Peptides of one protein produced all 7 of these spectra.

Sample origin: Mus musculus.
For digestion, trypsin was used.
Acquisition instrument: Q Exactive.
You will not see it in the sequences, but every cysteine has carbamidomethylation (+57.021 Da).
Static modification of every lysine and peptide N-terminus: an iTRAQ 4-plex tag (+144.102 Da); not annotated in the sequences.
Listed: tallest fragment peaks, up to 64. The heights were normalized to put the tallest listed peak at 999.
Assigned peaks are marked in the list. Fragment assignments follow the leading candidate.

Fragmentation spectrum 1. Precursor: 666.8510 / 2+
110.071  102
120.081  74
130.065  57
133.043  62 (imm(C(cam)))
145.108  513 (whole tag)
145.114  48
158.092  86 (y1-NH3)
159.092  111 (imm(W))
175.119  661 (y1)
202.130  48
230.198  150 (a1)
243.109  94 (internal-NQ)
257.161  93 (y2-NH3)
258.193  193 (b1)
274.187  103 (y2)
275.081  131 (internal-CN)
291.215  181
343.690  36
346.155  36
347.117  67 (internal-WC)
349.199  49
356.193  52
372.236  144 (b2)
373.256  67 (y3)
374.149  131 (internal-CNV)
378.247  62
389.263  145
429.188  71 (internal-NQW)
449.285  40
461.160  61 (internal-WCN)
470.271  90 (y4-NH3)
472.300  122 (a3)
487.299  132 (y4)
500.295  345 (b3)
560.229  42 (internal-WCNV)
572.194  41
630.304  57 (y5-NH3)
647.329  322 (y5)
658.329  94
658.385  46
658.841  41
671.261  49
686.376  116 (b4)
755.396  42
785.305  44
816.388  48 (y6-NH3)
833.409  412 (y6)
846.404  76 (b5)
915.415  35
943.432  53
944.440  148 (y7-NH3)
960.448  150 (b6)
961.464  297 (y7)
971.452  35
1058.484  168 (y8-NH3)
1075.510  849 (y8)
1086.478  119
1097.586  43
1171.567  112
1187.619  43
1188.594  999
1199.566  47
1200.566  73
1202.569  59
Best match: LNQWCNVVR (high, 99%)

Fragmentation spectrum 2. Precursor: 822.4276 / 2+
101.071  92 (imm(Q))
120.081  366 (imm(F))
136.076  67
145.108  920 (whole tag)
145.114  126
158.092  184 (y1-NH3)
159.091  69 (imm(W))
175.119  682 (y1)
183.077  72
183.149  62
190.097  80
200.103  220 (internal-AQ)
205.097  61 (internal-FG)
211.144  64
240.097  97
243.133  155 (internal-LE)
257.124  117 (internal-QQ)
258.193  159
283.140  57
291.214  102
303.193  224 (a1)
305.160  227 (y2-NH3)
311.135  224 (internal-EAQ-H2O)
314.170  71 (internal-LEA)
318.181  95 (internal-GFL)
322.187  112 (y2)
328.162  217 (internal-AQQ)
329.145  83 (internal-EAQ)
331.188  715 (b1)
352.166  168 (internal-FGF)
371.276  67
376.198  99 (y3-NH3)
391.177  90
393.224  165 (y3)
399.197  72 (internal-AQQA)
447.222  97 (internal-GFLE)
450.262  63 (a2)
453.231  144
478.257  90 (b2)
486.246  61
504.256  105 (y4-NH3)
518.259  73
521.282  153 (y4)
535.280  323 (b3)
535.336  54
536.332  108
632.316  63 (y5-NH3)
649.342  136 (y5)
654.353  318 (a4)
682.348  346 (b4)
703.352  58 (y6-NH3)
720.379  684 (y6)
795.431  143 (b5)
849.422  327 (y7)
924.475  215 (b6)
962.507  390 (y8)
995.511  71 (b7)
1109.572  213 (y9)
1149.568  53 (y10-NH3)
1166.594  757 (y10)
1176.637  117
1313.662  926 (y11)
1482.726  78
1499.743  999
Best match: WFGFLEAQQAFR (high, 99%)

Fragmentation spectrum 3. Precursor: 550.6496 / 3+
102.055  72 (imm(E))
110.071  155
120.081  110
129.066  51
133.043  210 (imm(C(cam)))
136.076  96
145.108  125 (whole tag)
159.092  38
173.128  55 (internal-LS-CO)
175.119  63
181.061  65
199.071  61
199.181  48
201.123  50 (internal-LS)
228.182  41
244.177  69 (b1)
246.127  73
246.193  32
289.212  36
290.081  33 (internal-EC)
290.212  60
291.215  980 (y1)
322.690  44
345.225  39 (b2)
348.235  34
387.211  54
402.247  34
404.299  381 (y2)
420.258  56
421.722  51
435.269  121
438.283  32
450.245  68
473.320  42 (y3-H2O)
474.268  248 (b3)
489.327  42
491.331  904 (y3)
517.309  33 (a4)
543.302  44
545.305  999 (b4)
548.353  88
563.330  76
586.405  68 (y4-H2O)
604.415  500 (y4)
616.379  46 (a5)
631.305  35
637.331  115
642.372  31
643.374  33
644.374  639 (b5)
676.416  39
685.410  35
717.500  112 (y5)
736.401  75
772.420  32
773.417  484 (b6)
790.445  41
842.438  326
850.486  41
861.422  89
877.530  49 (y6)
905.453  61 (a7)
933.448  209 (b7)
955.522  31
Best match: VTEAVECLLSLK (high, 99%)

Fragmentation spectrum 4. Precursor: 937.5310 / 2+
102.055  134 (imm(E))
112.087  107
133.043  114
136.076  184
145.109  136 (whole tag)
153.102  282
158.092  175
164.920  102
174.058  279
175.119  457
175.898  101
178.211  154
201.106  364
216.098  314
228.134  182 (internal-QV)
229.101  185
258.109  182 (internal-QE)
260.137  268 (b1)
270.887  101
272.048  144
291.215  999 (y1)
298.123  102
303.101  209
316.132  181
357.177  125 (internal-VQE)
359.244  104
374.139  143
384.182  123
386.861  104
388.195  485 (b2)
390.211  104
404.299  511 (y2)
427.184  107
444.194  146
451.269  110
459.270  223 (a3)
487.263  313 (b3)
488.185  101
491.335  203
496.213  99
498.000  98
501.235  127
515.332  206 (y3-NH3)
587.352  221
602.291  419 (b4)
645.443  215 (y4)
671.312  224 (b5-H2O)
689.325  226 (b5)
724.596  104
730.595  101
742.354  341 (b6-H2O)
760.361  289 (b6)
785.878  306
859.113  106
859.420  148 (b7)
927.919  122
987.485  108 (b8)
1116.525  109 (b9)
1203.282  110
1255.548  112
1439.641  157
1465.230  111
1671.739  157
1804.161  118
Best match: DQVDSAVQELLQLK (high, 99%)

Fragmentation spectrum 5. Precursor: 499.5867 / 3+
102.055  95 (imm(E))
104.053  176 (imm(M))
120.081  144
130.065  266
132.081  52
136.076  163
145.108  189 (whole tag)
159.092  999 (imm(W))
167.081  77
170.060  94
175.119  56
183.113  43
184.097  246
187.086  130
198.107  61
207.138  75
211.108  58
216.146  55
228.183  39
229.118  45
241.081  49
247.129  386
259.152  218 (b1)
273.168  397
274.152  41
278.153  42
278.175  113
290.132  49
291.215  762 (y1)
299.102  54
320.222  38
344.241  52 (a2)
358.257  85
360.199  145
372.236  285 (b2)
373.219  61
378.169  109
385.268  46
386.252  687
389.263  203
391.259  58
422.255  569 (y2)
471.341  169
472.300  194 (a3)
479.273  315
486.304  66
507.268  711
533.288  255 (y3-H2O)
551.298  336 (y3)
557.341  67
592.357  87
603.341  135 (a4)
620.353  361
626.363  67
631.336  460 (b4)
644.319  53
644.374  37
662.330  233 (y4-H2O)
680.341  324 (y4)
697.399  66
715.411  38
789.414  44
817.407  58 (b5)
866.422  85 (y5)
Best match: NLQMWEEMK (high, 99%)

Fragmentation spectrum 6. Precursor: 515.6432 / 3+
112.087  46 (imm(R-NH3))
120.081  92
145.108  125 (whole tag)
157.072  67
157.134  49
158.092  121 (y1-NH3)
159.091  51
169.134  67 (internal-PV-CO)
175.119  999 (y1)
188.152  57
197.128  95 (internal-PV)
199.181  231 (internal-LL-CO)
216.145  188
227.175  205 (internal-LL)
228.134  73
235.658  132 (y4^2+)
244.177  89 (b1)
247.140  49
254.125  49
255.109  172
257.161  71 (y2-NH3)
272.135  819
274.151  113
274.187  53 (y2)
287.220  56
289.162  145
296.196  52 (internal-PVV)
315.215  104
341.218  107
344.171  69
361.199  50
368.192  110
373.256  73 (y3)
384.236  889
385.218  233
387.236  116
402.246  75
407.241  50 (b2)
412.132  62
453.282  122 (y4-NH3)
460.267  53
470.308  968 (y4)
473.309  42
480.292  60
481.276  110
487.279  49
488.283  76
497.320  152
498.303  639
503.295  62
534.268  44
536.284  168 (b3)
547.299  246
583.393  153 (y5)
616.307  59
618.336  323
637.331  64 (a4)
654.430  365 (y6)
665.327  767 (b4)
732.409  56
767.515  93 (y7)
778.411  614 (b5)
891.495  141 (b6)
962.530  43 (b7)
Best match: VYEELLAIPVVR (high, 99%)

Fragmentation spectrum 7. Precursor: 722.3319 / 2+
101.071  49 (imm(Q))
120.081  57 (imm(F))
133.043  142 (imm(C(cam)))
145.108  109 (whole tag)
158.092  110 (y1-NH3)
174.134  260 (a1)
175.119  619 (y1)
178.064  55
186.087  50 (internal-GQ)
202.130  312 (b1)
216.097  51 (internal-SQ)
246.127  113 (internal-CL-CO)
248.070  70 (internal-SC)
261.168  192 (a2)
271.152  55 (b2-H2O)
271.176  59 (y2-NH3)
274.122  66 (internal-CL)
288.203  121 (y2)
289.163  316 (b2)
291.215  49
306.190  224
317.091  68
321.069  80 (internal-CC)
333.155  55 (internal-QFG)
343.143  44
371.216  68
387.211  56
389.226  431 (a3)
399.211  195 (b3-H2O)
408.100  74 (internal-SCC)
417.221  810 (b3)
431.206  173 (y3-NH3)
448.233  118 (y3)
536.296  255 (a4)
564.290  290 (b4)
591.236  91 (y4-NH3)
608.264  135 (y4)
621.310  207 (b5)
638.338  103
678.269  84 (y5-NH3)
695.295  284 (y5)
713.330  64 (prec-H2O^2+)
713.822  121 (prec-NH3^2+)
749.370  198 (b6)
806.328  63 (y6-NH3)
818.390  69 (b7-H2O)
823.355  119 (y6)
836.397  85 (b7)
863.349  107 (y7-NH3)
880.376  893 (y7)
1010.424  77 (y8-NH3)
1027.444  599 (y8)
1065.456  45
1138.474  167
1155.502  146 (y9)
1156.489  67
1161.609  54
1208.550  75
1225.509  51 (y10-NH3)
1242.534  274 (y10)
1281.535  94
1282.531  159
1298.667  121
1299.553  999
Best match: GSQFGQSCCLR (high, 99%)

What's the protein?
Bifunctional glutamate/proline--tRNA ligase (Eprs1, Q8CGC7).